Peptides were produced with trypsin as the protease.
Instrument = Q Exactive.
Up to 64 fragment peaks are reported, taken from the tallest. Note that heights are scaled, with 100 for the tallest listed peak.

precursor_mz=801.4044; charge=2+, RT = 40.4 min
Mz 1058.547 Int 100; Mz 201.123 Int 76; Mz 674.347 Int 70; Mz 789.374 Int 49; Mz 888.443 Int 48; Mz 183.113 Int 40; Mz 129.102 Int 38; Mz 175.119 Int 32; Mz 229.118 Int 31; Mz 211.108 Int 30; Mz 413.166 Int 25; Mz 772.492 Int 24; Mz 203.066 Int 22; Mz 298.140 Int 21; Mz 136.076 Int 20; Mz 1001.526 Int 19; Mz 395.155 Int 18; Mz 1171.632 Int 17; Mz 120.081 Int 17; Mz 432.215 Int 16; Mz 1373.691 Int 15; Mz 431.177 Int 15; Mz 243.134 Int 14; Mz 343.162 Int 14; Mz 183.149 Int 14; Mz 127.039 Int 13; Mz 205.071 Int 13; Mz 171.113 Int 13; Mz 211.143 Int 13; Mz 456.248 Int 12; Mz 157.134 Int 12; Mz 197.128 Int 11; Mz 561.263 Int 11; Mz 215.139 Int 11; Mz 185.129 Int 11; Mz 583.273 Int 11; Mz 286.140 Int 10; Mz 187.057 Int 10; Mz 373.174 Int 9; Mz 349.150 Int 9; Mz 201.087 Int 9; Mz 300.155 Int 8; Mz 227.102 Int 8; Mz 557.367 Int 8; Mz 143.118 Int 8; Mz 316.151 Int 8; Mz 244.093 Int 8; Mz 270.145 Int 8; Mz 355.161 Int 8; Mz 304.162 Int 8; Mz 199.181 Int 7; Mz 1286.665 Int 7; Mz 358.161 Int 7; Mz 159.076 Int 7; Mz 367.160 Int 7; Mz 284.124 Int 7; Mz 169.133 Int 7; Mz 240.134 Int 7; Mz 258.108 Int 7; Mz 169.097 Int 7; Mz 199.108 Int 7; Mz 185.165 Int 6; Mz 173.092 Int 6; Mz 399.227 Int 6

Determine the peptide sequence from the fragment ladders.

Precursor at m/z 801.4044 and 2+, hence neutral mass 1600.794 Da.

y series, read from the C-terminus, beginning at water plus a proton (19.018):
y1 175.119: +156.101 = R
y2 304.162: +129.043 = E
y4 561.263: +257.101 = perhaps A + W, or E + Q (order unknown)
y5 674.347: +113.084 = L/I
y6 789.374: +115.027 = D
y7 888.443: +99.069 = V
y8 1001.526: +113.083 = L/I
y9 1058.547: +57.021 = G
y10 1171.632: +113.085 = L/I
y11 1286.665: +115.033 = D
y12 1373.691: +87.026 = S
Step from the last y ion to MH+: 228.11 = perhaps D + L/I, or E + V, or M + P (order unknown)

b series, read from the N-terminus, beginning at a proton (1.007):
b2 229.118: +228.111 = perhaps D + L/I, or E + V, or M + P (order unknown)
b3 316.151: +87.033 = S
b4 431.177: +115.026 = D

Combined: (228.111 Da)SDLGLVDL(257.101 Da)ER. These steps give only the mass of each gap. Read L as L or I.

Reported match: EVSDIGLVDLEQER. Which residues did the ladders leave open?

EV accounts for the 228.111 gap (calc. 228.111).
EQ accounts for the 257.101 gap (calc. 257.101).
Peptide mass: 1600.794 Da (calculated).

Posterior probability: 99%
Labelled peaks:
mz,ion
143.118,int. IG-CO
171.113,int. IG
175.119,y1
201.123,a2
203.066,int. SD
211.108,b2-H2O
215.139,int. LE-CO
229.118,b2
243.134,int. LE
258.108,int. EQ
286.140,int. DIG
298.140,b3-H2O
304.162,y2
316.151,b3
358.161,int. DLE
373.174,int. SDIG
399.227,int. DIGL
413.166,b4-H2O
431.177,b4
561.263,y4
583.273,b6-H2O
674.347,y5
789.374,y6
888.443,y7
1001.526,y8
1058.547,y9
1171.632,y10
1286.665,y11
1373.691,y12